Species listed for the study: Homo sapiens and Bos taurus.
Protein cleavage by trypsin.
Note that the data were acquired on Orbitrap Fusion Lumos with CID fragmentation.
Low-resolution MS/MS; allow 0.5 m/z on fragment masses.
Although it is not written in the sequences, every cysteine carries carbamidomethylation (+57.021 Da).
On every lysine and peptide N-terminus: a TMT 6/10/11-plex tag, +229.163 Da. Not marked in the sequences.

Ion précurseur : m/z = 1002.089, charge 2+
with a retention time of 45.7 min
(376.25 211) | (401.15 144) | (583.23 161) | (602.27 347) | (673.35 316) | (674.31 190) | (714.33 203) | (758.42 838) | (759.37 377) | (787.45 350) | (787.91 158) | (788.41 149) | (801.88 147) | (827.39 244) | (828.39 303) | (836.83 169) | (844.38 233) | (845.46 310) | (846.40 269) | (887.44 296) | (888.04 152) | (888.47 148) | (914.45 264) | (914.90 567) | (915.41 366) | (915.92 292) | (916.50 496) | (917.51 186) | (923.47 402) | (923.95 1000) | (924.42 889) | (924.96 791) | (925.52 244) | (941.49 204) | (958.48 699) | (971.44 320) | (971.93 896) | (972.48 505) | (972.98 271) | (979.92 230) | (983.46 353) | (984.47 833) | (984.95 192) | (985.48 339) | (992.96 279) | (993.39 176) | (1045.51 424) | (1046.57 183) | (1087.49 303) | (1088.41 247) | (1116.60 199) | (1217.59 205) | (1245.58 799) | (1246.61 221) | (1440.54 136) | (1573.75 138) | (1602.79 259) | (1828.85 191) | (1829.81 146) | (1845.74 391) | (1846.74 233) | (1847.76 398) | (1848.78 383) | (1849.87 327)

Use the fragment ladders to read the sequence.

Charge 2+ and m/z 1002.089 put the neutral mass of the precursor at 2002.163 Da.

y ladder from the C-terminus, baseline water + proton = 19.018:
y ion 401.15: +382.13 = a gap that this step does not resolve
y ion 758.42: +357.27 = K(+229.16)
y ion 887.44: +129.02 = E
y ion 958.48: +71.04 = A
y ion 1087.49: +129.01 = E
y ion 1573.75: +486.26 = a gap consistent with E + K(+229.16)
The last y ion falls 429.42 short of MH+, which corresponds to a gap consistent with A + E, or L/I + S, or T + V, after taking off the terminal +229.16

b ladder from the N-terminus, baseline proton = 1.007:
b ion 787.45: +786.44 = a gap that this step does not resolve
b ion 916.50: +129.05 = E
b ion 1045.51: +129.01 = E
b ion 1116.60: +71.09 = A
b ion 1245.58: +128.98 = E
b ion 1602.79: +357.21 = K(+229.16)
b ion 1828.85: +226.06 = a gap consistent with E + P, or L/I + L/I
From the last b ion up to MH+ less water: 156.31 = R

b 787.45 plus y 1573.75 differs from the neutral mass plus two protons by 357.02 = K(+229.16)

From these steps alone: (429.42 Da)KEEAEK(226.06 Da)R.

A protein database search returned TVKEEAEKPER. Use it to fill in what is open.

429.42: [+229.1629]-TV, 429.279 by calculation
226.06: PE, 226.095 by calculation
Its calculated mass is 2002.167 Da, and the precursor gives 2002.163.

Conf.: almost certain
Marked peaks: 401.15 is y(3) | 758.42 is y(4) | 787.45 is b(3) | 787.91 is y(9)++ | 801.88 is b(8)++ | 836.83 is y(10)++ | 887.44 is y(5) | 916.50 is b(4) | 917.51 is b(4) isotope | 941.49 is y(6)-NH3 | 958.48 is y(6) | 992.96 is p-H2O++ | 1045.51 is b(5) | 1046.57 is b(5) isotope | 1087.49 is y(7) | 1088.41 is y(7) isotope | 1116.60 is b(6) | 1217.59 is a(7) | 1245.58 is b(7) | 1246.61 is b(7) isotope | 1573.75 is y(9) | 1602.79 is b(8) | 1828.85 is b(10) | 1829.81 is b(10) isotope